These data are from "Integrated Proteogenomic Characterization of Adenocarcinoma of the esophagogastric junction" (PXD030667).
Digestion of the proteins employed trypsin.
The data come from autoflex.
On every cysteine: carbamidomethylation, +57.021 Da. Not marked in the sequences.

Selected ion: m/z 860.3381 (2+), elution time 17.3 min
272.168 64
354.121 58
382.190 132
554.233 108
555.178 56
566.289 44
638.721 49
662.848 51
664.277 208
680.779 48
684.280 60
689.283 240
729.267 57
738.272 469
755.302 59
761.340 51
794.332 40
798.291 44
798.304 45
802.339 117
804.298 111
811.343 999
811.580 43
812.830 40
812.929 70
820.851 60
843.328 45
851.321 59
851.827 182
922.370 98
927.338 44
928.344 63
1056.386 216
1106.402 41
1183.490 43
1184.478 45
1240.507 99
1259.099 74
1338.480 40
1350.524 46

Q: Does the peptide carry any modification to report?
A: The answer is yes: phosphorylation on S12.

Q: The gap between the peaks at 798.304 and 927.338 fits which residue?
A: The difference is 129.034, which corresponds to glutamate (E), residue mass 129.043.

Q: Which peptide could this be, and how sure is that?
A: {"LMHGDEDEEPQS[Phospho]PR": "high, 99%"}

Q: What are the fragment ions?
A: 272.168 y2, 382.190 b3, 554.233 b5, 664.277 y5, 689.283 y12-H3PO4^2+, 729.267 y12-H2O^2+, 738.272 y12^2+, 798.304 b7, 811.343 parent-H3PO4^2+, 851.321 parent-H2O^2+, 851.827 parent-NH3^2+, 922.370 y7, 927.338 b8, 1056.386 b9, 1183.490 y10-H3PO4, 1240.507 y11-H3PO4, 1338.480 y11, 1350.524 b12-H3PO4

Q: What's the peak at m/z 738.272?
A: Peak at m/z 738.272, assigned y12^2+: the last 12 residues (HGDEDEEPQSPR), charge 2+.

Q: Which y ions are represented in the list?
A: y2, y5, y7, y11 and y12.

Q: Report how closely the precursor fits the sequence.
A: m/z calculated: 860.3376. Resulting error: +0.5 ppm.